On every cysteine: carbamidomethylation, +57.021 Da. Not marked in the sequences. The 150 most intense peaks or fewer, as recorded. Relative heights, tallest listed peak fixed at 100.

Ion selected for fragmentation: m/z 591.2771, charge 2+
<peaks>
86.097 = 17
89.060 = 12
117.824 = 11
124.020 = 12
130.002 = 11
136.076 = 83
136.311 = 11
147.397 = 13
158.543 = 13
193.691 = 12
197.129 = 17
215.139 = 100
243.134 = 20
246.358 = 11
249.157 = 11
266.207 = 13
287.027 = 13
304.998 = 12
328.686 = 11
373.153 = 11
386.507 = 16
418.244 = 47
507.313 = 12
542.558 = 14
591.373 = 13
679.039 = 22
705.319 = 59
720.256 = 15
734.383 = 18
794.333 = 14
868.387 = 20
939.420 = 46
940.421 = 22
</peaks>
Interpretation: EIAYGEWEGK, good
Modifications: none
Formula: C54H76N12O18
Precursor mass error: -0.3 ppm
Share of listed intensity explained: 52%
Backbone bonds with an ion: 3 of 9
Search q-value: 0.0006
Organism: Synechocystis sp.
Residues the ladder does not order: E1-I2, G5-K10
Fragment assignments: 86.097 Imm-L/I, 136.076 Imm-Y, 215.139 a2, 243.134 b2, 373.153 int. GEW, 705.319 y6, 868.387 y7, 939.420 y8, 940.421 y8+i

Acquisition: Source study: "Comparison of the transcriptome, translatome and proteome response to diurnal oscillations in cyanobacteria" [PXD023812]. Biological source: Synechocystis sp. PCC 6803 substr. GT-I. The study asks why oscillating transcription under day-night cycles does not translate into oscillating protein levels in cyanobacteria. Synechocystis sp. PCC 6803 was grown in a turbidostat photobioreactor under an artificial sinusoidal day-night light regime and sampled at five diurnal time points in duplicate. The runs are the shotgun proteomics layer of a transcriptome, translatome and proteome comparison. Recorded for this sample: strain: PCC 6803 substrain GT-I; material: cells; medium: BG-11; setting: turbidostat photobioreactor, artificial day-night light regime, 7% CO2. Proteins were cut into peptides with trypsin. Data were collected with HCD fragmentation on Q Exactive HF.